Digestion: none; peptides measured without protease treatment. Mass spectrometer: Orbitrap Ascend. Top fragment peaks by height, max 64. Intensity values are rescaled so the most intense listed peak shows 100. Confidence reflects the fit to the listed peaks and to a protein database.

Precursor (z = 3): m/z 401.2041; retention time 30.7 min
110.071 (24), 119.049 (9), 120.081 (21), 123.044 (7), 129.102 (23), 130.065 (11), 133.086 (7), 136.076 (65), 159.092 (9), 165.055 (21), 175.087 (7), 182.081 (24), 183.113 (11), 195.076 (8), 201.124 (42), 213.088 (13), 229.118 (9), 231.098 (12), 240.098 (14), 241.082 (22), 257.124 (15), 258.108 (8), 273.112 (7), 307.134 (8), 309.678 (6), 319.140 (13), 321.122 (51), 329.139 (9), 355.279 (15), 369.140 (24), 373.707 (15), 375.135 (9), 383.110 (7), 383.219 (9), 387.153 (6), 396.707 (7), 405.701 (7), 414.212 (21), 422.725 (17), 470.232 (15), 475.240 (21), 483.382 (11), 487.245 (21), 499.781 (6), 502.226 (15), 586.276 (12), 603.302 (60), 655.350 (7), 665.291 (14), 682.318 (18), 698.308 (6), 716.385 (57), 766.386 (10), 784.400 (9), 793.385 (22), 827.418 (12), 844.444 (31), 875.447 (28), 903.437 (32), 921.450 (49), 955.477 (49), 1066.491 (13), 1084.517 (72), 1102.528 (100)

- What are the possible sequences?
  VEEQLQRHY
Estimated confidence: 99%

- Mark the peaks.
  {"182.081": "y1", "319.140": "y2", "475.240": "y3", "603.302": "y4", "716.385": "y5", "844.444": "y6", "422.725": "y6^2+", "487.245": "y7^2+", "1102.528": "y8", "229.118": "b2", "586.276": "y4-NH3", "827.418": "y6-NH3", "414.212": "y6-NH3^2+", "955.477": "y7-H2O", "1084.517": "y8-H2O", "201.124": "a2", "240.098": "internal-EQ-H2O", "258.108": "internal-EQ", "369.140": "internal-EEQ-H2O", "387.153": "internal-EEQ", "110.071": "immonium H", "136.076": "immonium Y"}

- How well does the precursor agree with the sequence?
  m/z (calc) = 401.2035; error = +1.4 ppm.

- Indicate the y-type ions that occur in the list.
  y1, y2, y3, y4, y5, y6, y7 and y8.

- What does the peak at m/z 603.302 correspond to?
  The peak at m/z 603.302 belongs to y4, i.e. the last 4 residues (QRHY), charge 1+.

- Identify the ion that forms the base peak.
  You are looking at y8 at m/z 1102.528, which corresponds to the last 8 residues (EEQLQRHY), charge 1+.